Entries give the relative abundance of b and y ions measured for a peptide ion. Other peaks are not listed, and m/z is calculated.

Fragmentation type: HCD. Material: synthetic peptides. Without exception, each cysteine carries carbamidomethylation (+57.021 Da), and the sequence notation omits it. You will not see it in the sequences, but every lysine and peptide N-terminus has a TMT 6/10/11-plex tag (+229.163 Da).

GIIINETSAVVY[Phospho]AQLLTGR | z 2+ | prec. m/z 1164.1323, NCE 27
175.1190,17 y1
232.1404,30 y2
287.1917,16 b1
333.1881,40 y3
400.2757,69 b2
446.2722,35 y4
513.3598,89 b3
559.3562,23 y5
626.4438,100 b4
740.4868,34 b5
758.4519,13 y7
869.5294,52 b6
970.5771,34 b7
1001.4816,42 y8
1057.6091,27 b8
1100.5499,47 y9
1128.6462,30 b9
1199.6184,32 y10
1227.7146,42 b10
1326.7831,28 b11
1357.6875,29 y12
1458.7352,38 y13
1569.8127,10 b12
1587.7778,19 y14
1640.8499,13 b13
1701.8208,36 y15
1814.9048,22 y16
1927.9889,13 y17
1995.0765,12 b16

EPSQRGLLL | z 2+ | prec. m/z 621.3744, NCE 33
132.1019,2 y1
245.1860,15 y2
359.2128,100 b1
414.2323,29 b5 2+
442.2716,2 y8 2+
442.7430,5 b6 2+
456.2656,3 b2
499.2850,15 b7 2+
543.2976,4 b3
555.8271,41 b8 2+
571.3926,2 y5
671.3562,6 b4
699.4512,3 y6
786.4832,3 y7
883.5359,79 y8

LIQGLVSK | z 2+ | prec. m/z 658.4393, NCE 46
343.2543,100 b1
376.2757,24 y1
456.3383,36 b2
463.3078,38 y2
562.3762,17 y3
584.3969,22 b3
641.4184,35 b4
675.4603,5 y4
732.4817,12 y5
754.5024,15 b5
853.5709,4 b6
860.5403,5 y6
940.6029,1 b7
973.6243,3 y7

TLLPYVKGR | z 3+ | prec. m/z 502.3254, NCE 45
175.1190,29 y1
232.1404,11 y2
295.2028,1 y3 2+
331.2179,72 b1
344.7370,2 y4 2+
444.3019,100 b2
474.7950,29 y6 2+
531.3371,7 y7 2+
557.3860,89 b3
587.8791,3 y8 2+
589.3983,6 y3
654.4388,4 b4
688.4667,5 y4
817.5021,12 b5
851.5300,8 y5
916.5705,3 b6
948.5828,60 y6
1061.6669,8 y7

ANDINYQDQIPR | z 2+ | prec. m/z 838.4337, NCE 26
175.1190,5 y1
272.1717,24 y2
301.2073,18 b1
385.2558,6 y3
415.2502,7 b2
513.3143,100 y4
530.2772,86 b3
628.3413,4 y5
643.3613,16 b4
756.3999,5 y6
757.4042,15 b5
919.4632,6 y7
920.4675,13 b6
1033.5061,13 y8
1048.5261,6 b7
1146.5902,49 y9
1163.5530,69 b8
1261.6172,5 y10
1291.6116,11 b9
1375.6600,11 y11
1404.6957,16 b10